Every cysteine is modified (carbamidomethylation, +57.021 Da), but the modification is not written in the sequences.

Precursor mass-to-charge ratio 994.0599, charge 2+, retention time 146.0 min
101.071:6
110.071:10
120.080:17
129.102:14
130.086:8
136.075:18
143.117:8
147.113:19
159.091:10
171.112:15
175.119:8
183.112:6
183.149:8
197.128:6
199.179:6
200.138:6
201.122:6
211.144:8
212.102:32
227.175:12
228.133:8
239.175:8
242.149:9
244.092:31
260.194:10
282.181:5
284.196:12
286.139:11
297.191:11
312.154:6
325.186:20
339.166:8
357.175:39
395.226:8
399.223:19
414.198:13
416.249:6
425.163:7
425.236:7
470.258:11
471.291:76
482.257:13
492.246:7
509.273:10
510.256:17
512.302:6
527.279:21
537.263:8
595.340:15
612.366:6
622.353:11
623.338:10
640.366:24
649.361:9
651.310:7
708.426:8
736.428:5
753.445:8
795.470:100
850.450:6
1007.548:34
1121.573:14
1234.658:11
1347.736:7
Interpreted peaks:
147.113 → y1
260.194 → y2
471.291 → y4
795.470 → y8
1007.548 → y10
1121.573 → y11
1234.658 → y12
1347.736 → y13
171.112 → b2
284.196 → b3
399.223 → b4
527.279 → b5
640.366 → b6
753.445 → b7
129.102 → y1-H2O
130.086 → y1-NH3
509.273 → b5-H2O
510.256 → b5-NH3
622.353 → b6-H2O
623.338 → b6-NH3
736.428 → b7-NH3
143.117 → a2
612.366 → a6
183.149 → int LP-CO
199.179 → int LI-CO
200.138 → int LN-CO
211.144 → int LP
212.102 → int NP
227.175 → int LI
228.133 → int LN
242.149 → int QL
244.092 → int DQ
286.139 → int GID
325.186 → int LNP
357.175 → int IDQ
414.198 → int GIDQ
470.258 → int IDQL
537.263 → int PDPGGL
101.071 → immonium Q
Putative peptide: LGIDQLILNPDPGGLPNIK
P(correct): 0.99
Competing matches: none in contention
Monoisotopic mass: 1986.1150 Da; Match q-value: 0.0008; Residues whose order the peaks leave open: L1-G2, P10-D11, P12-L15, P16-N17

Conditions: Peptides were generated by digestion with trypsin. These are HCD spectra acquired on Q Exactive.